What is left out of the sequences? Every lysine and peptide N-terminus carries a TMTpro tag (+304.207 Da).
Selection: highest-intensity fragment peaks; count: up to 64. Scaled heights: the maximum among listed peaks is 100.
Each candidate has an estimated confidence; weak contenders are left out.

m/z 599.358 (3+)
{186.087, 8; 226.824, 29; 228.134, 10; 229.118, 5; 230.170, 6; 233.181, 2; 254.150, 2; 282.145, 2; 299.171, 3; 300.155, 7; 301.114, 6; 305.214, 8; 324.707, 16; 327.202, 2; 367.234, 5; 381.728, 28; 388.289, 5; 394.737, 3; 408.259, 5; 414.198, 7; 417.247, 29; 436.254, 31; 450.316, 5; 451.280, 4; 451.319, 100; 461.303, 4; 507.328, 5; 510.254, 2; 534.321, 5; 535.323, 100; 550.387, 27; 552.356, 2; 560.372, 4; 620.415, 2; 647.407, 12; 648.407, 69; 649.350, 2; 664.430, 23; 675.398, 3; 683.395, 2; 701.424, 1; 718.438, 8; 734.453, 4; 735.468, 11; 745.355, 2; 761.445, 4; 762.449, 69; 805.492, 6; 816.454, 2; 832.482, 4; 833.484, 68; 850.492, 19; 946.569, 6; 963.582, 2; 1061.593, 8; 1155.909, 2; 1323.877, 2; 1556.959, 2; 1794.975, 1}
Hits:
* MVINALN(+0.98)ANVK - confident
Elemental formula: C67[13C]14H140N16[15N]4O22S | Calculated mass: 1795.0523 Da | Residues the ladder does not order: none
Peak annotations: 451.32 y1; 550.39 y2; 664.43 y3; 735.47 y4; 850.49 y5; 963.58 y6; 436.25 b1; 535.32 b2; 648.41 b3; 762.45 b4; 833.48 b5; 946.57 b6; 1061.59 b7; 647.41 y3-17; 718.44 y4-17; 816.45 b5-17; 408.26 a1; 507.33 a2; 620.42 a3; 734.45 a4; 805.49 a5; 186.09 internal NA; 228.13 internal IN; 229.12 internal LN(+0.98); 299.17 internal INA; 300.16 internal ALN(+0.98); 301.11 internal N(+0.98)AN; 327.20 internal VIN; 414.20 internal NALN(+0.98); 305.21 intact tag

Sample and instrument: Cleaved with trypsin. MS used: Orbitrap Fusion Lumos.